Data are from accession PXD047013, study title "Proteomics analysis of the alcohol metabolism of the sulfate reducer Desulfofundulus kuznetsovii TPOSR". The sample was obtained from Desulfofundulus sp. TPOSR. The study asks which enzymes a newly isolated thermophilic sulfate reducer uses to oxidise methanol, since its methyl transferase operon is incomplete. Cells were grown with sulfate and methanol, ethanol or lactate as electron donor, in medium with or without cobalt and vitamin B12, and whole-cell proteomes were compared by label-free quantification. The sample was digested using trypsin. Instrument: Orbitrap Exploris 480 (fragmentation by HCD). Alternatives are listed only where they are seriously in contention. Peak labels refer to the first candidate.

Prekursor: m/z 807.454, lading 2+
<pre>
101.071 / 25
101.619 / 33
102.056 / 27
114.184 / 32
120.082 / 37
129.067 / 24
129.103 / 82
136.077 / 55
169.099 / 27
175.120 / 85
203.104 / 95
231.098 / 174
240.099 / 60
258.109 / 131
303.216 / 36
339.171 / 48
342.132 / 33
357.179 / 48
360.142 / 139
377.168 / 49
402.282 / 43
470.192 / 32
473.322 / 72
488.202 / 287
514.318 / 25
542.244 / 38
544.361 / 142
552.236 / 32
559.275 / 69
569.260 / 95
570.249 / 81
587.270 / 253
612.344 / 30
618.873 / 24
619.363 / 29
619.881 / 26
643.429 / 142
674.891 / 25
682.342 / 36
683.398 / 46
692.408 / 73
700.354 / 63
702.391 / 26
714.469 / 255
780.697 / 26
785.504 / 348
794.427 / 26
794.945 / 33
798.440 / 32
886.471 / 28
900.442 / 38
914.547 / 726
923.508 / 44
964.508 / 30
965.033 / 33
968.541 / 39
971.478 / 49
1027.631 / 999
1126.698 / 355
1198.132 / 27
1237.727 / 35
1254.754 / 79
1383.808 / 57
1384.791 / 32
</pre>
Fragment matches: immonium Q = 101.071, immonium E = 102.056, y1 = 175.120, a2 = 203.104, b2 = 231.098, internal-EQ-H2O = 240.099, internal-EQ = 258.109, y2 = 303.216, internal-EQV-H2O = 339.171, b3-H2O = 342.132, internal-EQV = 357.179, b3 = 360.142, y3 = 402.282, b4-H2O = 470.192, y4 = 473.322, b4 = 488.202, y10++ = 514.318, y5 = 544.361, a5 = 559.275, b5-H2O = 569.260, b5-NH3 = 570.249, b5 = 587.270, y12-H2O++ = 618.873, y12-NH3++ = 619.363, y6 = 643.429, b6-H2O = 682.342, y13-H2O++ = 683.398, y13++ = 692.408, b6 = 700.354, y7 = 714.469, y8 = 785.504, precursor-H2O++ = 798.440, b8 = 900.442, y9 = 914.547, b9 = 971.478, y10 = 1027.631, y11 = 1126.698, y12-NH3 = 1237.727, y12 = 1254.754, y13 = 1383.808
Putative peptide: TEEQVIEAAVAAVKR (confident)
Modifications: none | Bond coverage: 13 of 14